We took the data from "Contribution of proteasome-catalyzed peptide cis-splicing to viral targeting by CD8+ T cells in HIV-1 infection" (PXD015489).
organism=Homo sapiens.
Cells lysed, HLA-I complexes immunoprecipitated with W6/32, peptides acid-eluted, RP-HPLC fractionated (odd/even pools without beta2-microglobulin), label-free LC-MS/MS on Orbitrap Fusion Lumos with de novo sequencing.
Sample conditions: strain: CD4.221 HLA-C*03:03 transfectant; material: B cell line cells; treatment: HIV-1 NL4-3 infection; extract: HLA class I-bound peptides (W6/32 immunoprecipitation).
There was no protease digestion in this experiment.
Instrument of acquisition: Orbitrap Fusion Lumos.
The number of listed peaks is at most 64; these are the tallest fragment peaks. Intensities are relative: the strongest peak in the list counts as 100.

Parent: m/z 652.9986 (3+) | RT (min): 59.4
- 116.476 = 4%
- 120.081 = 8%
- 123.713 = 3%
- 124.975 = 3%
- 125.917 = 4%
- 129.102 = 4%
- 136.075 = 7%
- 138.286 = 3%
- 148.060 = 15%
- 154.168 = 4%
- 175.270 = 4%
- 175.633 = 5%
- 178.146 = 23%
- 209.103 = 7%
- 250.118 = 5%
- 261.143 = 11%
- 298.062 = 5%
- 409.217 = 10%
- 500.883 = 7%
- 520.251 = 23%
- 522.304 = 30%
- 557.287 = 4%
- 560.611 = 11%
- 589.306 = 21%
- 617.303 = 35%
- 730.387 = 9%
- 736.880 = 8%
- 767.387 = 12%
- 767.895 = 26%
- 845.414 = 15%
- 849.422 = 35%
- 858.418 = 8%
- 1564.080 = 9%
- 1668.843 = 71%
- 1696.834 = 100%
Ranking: {"YREAPIDKKGNFNYIE": "good, 90%"}
Mods: none
Formula: C89H133N23O27
Monoisotopic mass: 1955.9741 Da
Precursor mass error: -0.1 ppm
Cleavages seen: 7 of 15
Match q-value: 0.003
Measured neutral mass: 1955.974 Da
Residues the ladder does not order: Y1-A4, K8-N13
Peak annotations:
y1	148.06
y2	261.14
b4	520.25
b5	617.30
b6	730.39
b7	845.41
b13++	767.39
b14	1696.83
a5	589.31
a14	1668.84
Imm-F	120.08
Imm-Y	136.08